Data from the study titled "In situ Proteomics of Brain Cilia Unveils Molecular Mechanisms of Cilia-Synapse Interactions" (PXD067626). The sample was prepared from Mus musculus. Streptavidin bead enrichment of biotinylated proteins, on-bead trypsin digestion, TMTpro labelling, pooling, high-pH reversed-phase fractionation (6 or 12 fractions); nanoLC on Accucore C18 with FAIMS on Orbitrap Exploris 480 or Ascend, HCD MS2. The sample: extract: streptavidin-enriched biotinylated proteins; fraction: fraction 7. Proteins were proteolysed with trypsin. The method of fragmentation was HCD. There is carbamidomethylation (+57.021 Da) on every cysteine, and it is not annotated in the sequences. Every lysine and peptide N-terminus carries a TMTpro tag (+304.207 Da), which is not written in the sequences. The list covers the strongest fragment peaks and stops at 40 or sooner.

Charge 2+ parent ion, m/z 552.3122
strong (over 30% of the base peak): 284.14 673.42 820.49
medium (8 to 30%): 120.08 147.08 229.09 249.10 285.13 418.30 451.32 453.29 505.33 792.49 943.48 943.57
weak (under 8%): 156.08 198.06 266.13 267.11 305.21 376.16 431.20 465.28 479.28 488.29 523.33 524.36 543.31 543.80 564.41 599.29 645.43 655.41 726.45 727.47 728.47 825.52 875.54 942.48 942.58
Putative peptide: LSPAFHQ, probable, 95%
Calculated monoisotopic mass: 1102.6096 Da | Mass error: +0.2 ppm | Matched intensity: 69% | Protein's organism: Mus musculus | Measured neutral mass: 1102.610 Da | Peptide ends: one end was not made by the enzyme | Order not fixed by the main ion series: P3-A4
Fragment annotation:
y1 +Q	147.08
y2 +H	284.14
y3 +F	431.20
y5 +PA	599.29
b1 +L	418.30
b2 +S	505.33
b4 +PA	673.42
b5 +F	820.49
b6++ +H	479.28
y2-H2O	266.13
y2-NH3	267.11
b4-H2O	655.41
a4	645.43
a5	792.49
precursor-H2O++	543.31
precursor-NH3++	543.80
int FH	285.13
imm. F	120.08
tag ion	305.21